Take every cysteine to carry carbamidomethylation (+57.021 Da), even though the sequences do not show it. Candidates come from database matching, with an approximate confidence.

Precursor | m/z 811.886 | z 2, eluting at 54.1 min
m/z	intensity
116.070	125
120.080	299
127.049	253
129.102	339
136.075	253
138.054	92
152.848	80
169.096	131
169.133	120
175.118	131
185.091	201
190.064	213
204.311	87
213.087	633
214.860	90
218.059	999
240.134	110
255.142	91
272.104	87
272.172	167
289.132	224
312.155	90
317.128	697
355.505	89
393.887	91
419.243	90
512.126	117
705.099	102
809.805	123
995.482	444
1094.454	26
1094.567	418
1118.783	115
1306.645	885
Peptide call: CGVPDVGE(+14.02)YNVFPR
P(correct): 85%
Runners-up: other (confidence 15%)
Modified residues: methylation on E8; Backbone bonds with an ion: 7 of 13; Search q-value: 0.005; Source protein: Collagenase 3 (Mmp13, A6JN28); Location: 97-110; Neutral mass: 1621.757 Da
Ion assignments:
  120.080 immonium F
  136.075 immonium Y
  175.118 y1
  185.091 internal-PD-CO
  190.064 a2
  213.087 internal-PD
  218.059 b2
  255.142 y2-NH3
  272.172 y2
  289.132 a3
  312.155 internal-VPD
  317.128 b3
  419.243 y3
  995.482 y8
  1094.567 y9
  1306.645 y11

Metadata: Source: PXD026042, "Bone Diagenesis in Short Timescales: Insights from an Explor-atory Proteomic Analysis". The analysed material came from Rattus rattus. The sample: material: limb bone; extract: acid-insoluble guanidine hydrochloride extract. The protease used was trypsin. Data acquired on Q Exactive HF.